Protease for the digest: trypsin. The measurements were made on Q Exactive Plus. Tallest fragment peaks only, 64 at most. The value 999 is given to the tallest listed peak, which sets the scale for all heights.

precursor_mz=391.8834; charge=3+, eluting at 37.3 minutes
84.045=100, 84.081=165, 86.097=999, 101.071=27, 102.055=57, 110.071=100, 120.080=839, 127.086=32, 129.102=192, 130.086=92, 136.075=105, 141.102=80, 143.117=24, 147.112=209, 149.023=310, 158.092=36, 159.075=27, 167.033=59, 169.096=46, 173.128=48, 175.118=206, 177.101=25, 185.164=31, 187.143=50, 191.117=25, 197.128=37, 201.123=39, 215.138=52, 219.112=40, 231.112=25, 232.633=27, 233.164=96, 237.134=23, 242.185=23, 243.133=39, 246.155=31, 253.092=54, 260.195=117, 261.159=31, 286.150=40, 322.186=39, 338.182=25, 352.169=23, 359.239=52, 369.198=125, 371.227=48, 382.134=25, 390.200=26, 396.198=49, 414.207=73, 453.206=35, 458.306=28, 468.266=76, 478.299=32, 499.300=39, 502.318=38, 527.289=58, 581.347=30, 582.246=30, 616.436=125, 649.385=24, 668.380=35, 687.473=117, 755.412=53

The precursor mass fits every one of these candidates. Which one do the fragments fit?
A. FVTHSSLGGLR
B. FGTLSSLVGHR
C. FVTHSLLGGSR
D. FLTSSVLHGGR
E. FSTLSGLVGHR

Answer: B (FGTLSSLVGHR). Count the b and y ions that match: 2 for A, 6 for B, 2 for C, 2 for D and 4 for E.

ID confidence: 0.90
Alternative assignments: TVHDELAFIK via the M+1 peak, 0.05
Annotation for the first candidate:
y1 175.118
y3 369.198
y4 468.266
y5 581.347
y6 668.380
y7 755.412
y1-NH3 158.092
y3-NH3 352.169
a2 177.101
int(GT) 159.075
int(LS-CO) 173.128
int(TL-CO) 187.143
int(TL-H2O) 197.128
int(LS) 201.123
int(TL) 215.138
Imm-L/I 86.097
Imm-H 110.071
Imm-F 120.080
Probable co-eluting peptide: ERQIFLEIK, charge 3, m/z 392.56; its peaks: y1 147.112, y2 260.195, b2 286.150, b3 414.207, y4 502.318, b4 527.289, y5 649.385